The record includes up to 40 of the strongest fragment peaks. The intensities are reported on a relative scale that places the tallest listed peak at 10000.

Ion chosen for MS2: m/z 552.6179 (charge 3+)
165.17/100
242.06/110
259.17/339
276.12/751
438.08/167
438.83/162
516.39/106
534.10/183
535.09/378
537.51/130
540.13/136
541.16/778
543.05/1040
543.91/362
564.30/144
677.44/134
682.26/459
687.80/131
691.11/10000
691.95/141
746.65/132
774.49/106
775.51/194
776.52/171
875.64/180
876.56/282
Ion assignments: b2-NH3 = 259.17, b2 = 276.12, y12 2+ = 691.11
Leading candidate: FQPQHLEVINESSK [fairly confident, 90%]
Mods: none; Molecular formula: C73H114N20O24; Theoretical neutral mass: 1654.8315 Da; Explained intensity: 66%; Organism: Magallana gigas; Order not fixed by the main ion series: F1-Q2, P3-K14

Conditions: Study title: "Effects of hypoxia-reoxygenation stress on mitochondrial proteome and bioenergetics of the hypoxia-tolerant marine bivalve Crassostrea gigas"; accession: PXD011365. Organism of origin: Magallana gigas. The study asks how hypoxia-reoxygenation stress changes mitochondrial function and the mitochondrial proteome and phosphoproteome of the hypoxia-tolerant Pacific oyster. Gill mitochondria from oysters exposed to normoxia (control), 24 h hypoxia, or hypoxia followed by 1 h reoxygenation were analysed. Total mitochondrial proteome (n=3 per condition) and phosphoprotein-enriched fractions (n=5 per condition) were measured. The sample: material: gill mitochondria. Digest: trypsin. Note that fragmentation was by CID. Fragment masses are of low resolution, good to about 0.5 m/z.